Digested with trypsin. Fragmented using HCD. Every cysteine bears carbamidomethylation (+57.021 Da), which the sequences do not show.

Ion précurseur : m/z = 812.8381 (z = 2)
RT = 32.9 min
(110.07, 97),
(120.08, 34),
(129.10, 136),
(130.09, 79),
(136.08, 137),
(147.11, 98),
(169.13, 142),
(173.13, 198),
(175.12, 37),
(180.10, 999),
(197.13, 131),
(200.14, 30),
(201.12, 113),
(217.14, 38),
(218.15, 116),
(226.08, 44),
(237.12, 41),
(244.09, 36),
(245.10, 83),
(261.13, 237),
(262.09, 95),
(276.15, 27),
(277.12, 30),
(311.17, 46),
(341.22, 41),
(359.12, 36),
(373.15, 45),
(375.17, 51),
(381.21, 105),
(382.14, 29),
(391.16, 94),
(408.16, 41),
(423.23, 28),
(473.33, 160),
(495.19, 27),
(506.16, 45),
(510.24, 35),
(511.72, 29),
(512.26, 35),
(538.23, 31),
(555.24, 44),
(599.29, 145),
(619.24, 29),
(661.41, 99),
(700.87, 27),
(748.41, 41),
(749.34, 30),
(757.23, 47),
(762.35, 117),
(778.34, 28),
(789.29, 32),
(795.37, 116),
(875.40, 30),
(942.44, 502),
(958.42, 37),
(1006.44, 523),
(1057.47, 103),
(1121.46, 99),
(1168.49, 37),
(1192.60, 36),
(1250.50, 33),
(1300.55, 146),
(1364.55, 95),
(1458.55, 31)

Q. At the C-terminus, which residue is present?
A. The residue is lysine (K).

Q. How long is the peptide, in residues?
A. Its length is 13 residues.

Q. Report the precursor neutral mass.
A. A neutral mass of 1623.662 Da follows from (m/z − 1.00728) × 2.

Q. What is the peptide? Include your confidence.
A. LM[Oxidation]NEDPM[Oxidation]YSMYAK (very strong, 99%)

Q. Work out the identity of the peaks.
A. 147.11 -> y1 | 218.15 -> y2 | 381.21 -> y3 | 512.26 -> y4 | 599.29 -> y5 | 762.35 -> y6 | 1006.44 -> y8 | 1121.46 -> y9 | 1250.50 -> y10 | 1364.55 -> y11 | 261.13 -> b2 | 375.17 -> b3 | 619.24 -> b5 | 129.10 -> y1-H2O | 130.09 -> y1-NH3 | 200.14 -> y2-H2O | 201.12 -> y2-NH3 | 942.44 -> y8-CH4SO | 1057.47 -> y9-CH4SO | 1300.55 -> y11-CH4SO | 197.13 -> b2-CH4SO | 311.17 -> b3-CH4SO | 555.24 -> b5-CH4SO | 359.12 -> int NED | 382.14 -> int YSM | 408.16 -> int PM[Oxidation]Y | 495.19 -> int PM[Oxidation]YS | 506.16 -> int M[Oxidation]NED | 136.08 -> imm(Y)

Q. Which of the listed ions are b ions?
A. b2, b3 and b5.

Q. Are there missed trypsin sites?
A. None were missed.

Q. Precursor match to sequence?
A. Expected m/z 812.8382; deviation -0.2 ppm.

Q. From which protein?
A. Signal transducing adapter molecule 1 (STAM, Q92783, Homo sapiens), residues 374 to 386.